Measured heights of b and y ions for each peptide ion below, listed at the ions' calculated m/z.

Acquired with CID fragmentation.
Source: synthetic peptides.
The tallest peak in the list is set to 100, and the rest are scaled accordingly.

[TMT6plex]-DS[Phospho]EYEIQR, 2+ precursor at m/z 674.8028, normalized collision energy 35
273.156	20	y4++
303.178	17	y2
345.197	91	b1
354.687	6	y5++
416.262	87	y3
419.209	13	y6++
502.708	15	y7++
512.195	38	b2
545.304	58	y4
641.238	79	b3
708.367	70	y5
804.301	29	b4
837.410	100	y6
933.344	93	b5
1004.408	52	y7
1046.428	22	b6
1174.487	25	b7

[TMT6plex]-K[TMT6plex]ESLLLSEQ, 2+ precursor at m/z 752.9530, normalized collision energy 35
363.151	2	y3
458.797	37	b4++
476.235	3	y4
515.339	95	b5++
571.881	100	b6++
587.428	7	b1
589.319	2	y5
615.397	57	b7++
679.918	75	b8++
716.471	8	b2
803.503	4	b3
916.587	15	b4
1029.671	25	b5
1142.755	20	b6
1229.787	7	b7
1358.830	6	b8

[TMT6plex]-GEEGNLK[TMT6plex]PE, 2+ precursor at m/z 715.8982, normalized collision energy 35
245.113	2	y2
287.192	2	b1
416.234	8	b2
545.277	12	b3
593.845	100	b7++
602.298	9	b4
642.372	10	b8++
829.425	12	b6
886.520	11	y6
1015.562	5	y7
1144.605	1	y8
1186.683	4	b7

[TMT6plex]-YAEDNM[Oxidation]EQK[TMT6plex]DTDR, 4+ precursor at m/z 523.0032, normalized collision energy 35
175.119	15	y1
288.498	2	y5+++
290.146	15	y2
331.184	4	y6+++
374.198	6	y7+++
391.194	21	y3
393.234	2	b1
423.210	23	y8+++
432.243	36	y5++
461.224	57	y9+++
464.271	100	b2
496.272	98	y6++
499.566	83	y10+++
506.221	53	y4
542.581	55	y11+++
560.793	92	y7++
593.313	34	b3
634.311	47	y8++
691.333	47	y9++
708.340	19	b4
748.846	87	y10++
813.367	19	y11++
822.383	2	b5

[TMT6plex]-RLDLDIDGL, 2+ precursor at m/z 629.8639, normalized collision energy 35
364.237	2	b4++
386.271	2	b1
417.234	1	y4
421.750	49	b5++
478.292	5	b6++
499.355	5	b2
535.806	100	b7++
564.317	23	b8++
614.382	11	b3
645.345	2	y6
727.466	1	b4
842.493	4	b5
955.577	3	b6
1070.604	1	b7

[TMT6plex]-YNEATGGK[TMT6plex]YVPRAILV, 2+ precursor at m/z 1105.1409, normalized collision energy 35
393.234	13	b1
507.276	13	b2
571.393	3	y5
636.319	39	b3
640.356	3	b8++
668.445	65	y6
672.932	3	y10++
701.443	5	y11++
707.356	30	b4
721.888	15	b9++
751.966	5	y12++
767.514	17	y7
771.422	46	b10++
787.485	33	y13++
808.404	12	b5
819.948	3	b11++
852.006	6	y14++
865.425	9	b6
897.999	41	b12++
909.028	16	y15++
922.447	5	b7
930.577	25	y8
933.517	30	b13++
990.059	95	b14++
1046.601	100	b15++
1279.705	20	b8
1287.835	8	y9
1344.856	15	y10
1401.878	39	y11
1442.768	35	b9
1502.926	31	y12
1541.836	51	b10
1573.963	38	y13
1703.005	9	y14
1817.048	17	y15

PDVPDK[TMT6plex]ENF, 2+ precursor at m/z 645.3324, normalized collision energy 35
213.087	25	b2
280.129	2	y2
312.155	25	b3
409.208	3	b4
441.250	3	b6++
489.758	56	y6++
505.771	21	b7++
524.235	7	b5
539.293	36	y7++
562.793	26	b8++
596.806	6	y8++
766.430	12	y4
881.493	13	b6
978.509	100	y6
1010.536	7	b7
1077.578	7	y7
1192.605	1	y8

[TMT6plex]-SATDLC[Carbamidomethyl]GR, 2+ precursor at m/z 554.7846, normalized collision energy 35
175.119	5	y1
232.140	1	y2
317.202	4	b1
388.239	3	b2
392.171	3	y3
396.687	1	y7++
489.287	5	b3
505.255	100	y4
604.314	97	b4
620.282	3	y5
717.398	15	b5
721.330	4	y6
792.367	7	y7
877.429	8	b6
934.450	10	b7